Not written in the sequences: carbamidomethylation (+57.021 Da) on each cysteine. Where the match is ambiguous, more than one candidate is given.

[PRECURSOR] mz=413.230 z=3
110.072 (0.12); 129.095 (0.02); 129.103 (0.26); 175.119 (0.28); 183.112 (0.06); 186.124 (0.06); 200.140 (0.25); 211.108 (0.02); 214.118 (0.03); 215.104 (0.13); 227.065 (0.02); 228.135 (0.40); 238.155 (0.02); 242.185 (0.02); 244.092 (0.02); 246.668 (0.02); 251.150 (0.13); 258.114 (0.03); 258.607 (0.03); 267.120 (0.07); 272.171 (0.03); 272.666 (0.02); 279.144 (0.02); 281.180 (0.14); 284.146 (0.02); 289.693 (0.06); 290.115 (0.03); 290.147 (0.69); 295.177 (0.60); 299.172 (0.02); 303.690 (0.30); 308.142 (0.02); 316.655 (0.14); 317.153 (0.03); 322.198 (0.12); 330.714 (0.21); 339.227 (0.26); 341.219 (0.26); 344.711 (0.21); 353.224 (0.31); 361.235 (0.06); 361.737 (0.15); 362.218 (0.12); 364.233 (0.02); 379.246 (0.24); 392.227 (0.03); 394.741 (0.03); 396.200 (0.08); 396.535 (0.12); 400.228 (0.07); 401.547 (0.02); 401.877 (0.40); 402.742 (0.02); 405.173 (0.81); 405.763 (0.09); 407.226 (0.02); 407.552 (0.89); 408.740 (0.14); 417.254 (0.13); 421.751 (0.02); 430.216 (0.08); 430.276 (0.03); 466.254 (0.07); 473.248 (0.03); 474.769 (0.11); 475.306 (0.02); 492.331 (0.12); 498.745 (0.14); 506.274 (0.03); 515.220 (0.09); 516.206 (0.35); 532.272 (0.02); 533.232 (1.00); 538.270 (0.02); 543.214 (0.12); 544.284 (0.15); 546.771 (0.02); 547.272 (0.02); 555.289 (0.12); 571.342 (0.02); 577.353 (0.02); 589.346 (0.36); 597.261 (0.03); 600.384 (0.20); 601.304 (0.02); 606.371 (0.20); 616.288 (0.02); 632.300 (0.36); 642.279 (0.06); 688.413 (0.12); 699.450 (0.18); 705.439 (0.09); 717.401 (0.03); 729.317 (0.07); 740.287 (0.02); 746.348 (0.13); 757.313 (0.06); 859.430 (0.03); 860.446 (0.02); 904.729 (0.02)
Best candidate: KLHLNVQDDR
Estimated confidence: 90%
Molecular formula: C52H88N18O17
Theoretical neutral mass: 1236.6575 Da
Explained intensity: 72%
Bond coverage: 9 of 9
Protein match: Ubinuclein-2 (UBN2, Q6ZU65)
Location: 526-535
Protein's organism: Homo sapiens
Precursor neutral mass: 1236.668 Da
Residues the ladder does not order: none
Identified fragments: 533.23 is y4, 407.55 is prec-NH3^3, 405.17 is y3, 290.15 is y2, 295.18 is b5-NH3^2, 228.14 is int LN, 589.35 is b5-NH3, 632.30 is y5, 516.21 is y4-NH3, 353.22 is b6^2, 303.69 is b5^2, 175.12 is y1, 200.14 is int LN-CO, 379.25 is b3, 344.71 is b6-NH3^2, 606.37 is b5, 316.66 is y5^2, 408.74 is b7-NH3^2, 498.75 is y8^2, 251.15 is int LH, 417.25 is b7^2, 746.35 is y6, 555.29 is y9^2, 362.22 is b3-NH3, 110.07 is H immonium, 688.41 is b6-NH3, 492.33 is b4, 474.77 is b8^2, 705.44 is b6, 515.22 is y4-H2O, 430.22 is y7^2, 267.12 is y4^2, 729.32 is y6-NH3, 466.25 is b8-NH3^2, 186.12 is int NV-CO, 361.24 is b3-H2O, 258.11 is y4-H2O^2, 258.61 is y4-NH3^2, 859.43 is y7, 214.12 is int NV, 407.23 is prec-H2O^3, 364.23 is int LHL, 242.19 is b2, 547.27 is y9-NH3^2 isotope, 246.67 is b4^2, 238.16 is b4-NH3^2, 546.77 is y9-NH3^2, 244.09 is int QD, 308.14 is y5-NH3^2, 475.31 is b4-NH3

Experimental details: The sample was taken from Homo sapiens. Proteolytic enzyme: trypsin. Tandem mass spectra were obtained by HCD.